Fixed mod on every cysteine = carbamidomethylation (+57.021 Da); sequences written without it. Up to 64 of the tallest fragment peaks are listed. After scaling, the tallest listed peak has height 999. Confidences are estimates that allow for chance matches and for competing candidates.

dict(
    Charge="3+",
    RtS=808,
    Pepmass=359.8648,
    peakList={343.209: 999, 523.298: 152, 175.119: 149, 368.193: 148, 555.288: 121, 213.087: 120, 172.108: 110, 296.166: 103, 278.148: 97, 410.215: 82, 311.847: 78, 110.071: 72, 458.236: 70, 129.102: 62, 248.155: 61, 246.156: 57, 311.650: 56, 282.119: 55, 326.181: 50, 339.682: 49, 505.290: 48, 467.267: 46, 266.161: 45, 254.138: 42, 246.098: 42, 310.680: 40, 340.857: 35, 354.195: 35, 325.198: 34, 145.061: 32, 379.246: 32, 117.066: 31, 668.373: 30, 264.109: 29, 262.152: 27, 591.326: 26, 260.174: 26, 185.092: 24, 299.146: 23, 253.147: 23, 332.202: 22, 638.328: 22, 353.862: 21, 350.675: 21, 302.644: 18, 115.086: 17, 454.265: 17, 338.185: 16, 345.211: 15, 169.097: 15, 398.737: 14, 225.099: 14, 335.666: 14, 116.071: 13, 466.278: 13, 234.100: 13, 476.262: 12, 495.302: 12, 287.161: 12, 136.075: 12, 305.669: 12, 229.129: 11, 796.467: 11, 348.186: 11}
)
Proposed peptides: {"GSHKLPDPAR": 0.99}
Modified residues: none | Molecular formula: C46H76N16O14 | Mass error: -0.1 ppm | Explained intensity: 80% | Measured neutral mass: 1076.573 Da
Interpreted peaks:
  175.119 y1
  246.156 y2
  343.209 y3
  172.108 y3(2+)
  458.236 y4
  555.288 y5
  278.148 y5(2+)
  668.373 y6
  796.467 y7
  398.737 y7(2+)
  266.161 y7(3+)
  467.267 y8(2+)
  311.847 y8(3+)
  340.857 y9(3+)
  145.061 b2
  282.119 b3
  410.215 b4
  523.298 b5
  262.152 b5(2+)
  310.680 b6(2+)
  368.193 b7(2+)
  229.129 y2-NH3
  325.198 y3-H2O
  326.181 y3-NH3
  264.109 b3-H2O
  505.290 b5-H2O
  253.147 b5-H2O(2+)
  117.066 a2
  495.302 a5
  353.862 prec-H2O(3+)
  169.097 int(PA)
  185.092 int(PD-CO)
  213.087 int(PD)
  225.099 int(SH)
  379.246 int(HKL)
  454.265 int(KLPD)
  466.278 int(SHKL)
  110.071 Imm-H

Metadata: Experimental condition: run type: standard. The method of fragmentation was HCD. Source: synthetic peptides.